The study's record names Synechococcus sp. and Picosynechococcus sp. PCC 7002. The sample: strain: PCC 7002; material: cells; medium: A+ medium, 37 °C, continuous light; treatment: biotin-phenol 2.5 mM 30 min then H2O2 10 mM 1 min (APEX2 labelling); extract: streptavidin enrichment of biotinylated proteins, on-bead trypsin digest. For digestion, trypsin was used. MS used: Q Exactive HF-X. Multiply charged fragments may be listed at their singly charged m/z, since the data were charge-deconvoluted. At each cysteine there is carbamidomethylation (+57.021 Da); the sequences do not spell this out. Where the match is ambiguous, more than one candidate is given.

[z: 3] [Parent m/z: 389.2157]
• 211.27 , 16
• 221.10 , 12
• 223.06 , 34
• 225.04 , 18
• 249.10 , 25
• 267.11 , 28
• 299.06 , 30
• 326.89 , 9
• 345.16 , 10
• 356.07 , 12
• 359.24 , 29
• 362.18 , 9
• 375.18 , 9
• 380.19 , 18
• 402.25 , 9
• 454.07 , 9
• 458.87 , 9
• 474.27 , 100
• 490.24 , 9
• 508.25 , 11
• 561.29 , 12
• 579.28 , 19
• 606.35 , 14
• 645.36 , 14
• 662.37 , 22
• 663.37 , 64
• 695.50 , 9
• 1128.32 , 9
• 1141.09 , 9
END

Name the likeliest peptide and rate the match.
EHLQAIDALR
Estimated probability: 0.99

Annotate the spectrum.
m/z 359.24: y3
m/z 474.27: y4
m/z 267.11: b2
m/z 380.19: b3
m/z 508.25: b4
m/z 579.28: b5
m/z 249.10: b2-H2O
m/z 362.18: b3-H2O
m/z 490.24: b4-H2O

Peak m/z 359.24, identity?
At m/z 359.24 the ion is y3, which denotes the last 3 residues (ALR), charge 1+.

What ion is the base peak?
That's y4 at m/z 474.27, in other words the last 4 residues (DALR), charge 1+.

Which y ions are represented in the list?
y3 and y4.

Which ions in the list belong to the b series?
b2, b3, b4 and b5.